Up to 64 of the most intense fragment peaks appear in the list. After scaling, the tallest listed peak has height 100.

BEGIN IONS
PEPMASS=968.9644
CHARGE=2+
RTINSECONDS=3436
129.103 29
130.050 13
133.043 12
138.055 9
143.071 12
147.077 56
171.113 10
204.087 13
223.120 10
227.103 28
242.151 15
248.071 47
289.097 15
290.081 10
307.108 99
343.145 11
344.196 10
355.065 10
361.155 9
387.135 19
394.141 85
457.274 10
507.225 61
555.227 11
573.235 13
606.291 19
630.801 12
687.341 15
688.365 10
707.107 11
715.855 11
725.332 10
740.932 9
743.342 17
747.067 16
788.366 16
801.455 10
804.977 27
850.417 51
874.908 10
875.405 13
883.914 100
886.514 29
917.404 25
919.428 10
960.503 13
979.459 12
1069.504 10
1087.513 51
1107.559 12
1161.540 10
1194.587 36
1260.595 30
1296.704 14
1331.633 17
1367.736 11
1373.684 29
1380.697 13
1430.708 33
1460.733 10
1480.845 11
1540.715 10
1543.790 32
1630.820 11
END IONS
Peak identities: y1-NH3+ (130.050) | Imm-C(cam) (133.043) | y1+ (147.077) | b2+ (171.113) | int(PE) (227.103) | int(C(cam)S) (248.071) | y2-H2O+ (289.097) | y2-NH3+ (290.081) | y2+ (307.108) | int(LSC(cam)-H2O) (343.145) | int(PFV) (344.196) | int(LSC(cam)) (361.155) | int(PEC(cam)) (387.135) | y3+ (394.141) | y4+ (507.225) | int(PEC(cam)SV) (573.235) | y5+ (606.291) | b13++ (715.855) | b7-H2O+ (725.332) | b7+ (743.342) | y7+ (850.417) | y15-H2O++ (874.908) | y15-NH3++ (875.405) | y15++ (883.914) | y16++ (919.428) | y8+ (979.459) | b10-H2O+ (1069.504) | b10+ (1087.513) | y9+ (1107.559) | y10+ (1194.587) | b12+ (1331.633) | y12+ (1380.697) | b13+ (1430.708) | y13+ (1540.715) | b14+ (1543.790) | b15+ (1630.820)
Shortlist:
1. VAPEC(cam)SVSKEPFVLSC(cam)Q - firm, 99%
Mods: carbamidomethylation on C5 and carbamidomethylation on C16; Molecular formula: C83H133N21O28S2; Precursor error: +3.7 ppm; Intensity explained: 69%; Cleavages seen: 13 of 16; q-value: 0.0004; Protein's organism: Homo sapiens; Measured neutral mass: 1935.914 Da

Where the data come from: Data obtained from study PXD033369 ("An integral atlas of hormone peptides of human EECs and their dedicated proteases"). Organism of origin: Homo sapiens. Experimental condition: genotype: wild type. Which protease was used? None; the peptides were measured undigested. The data come from Orbitrap Exploris 480.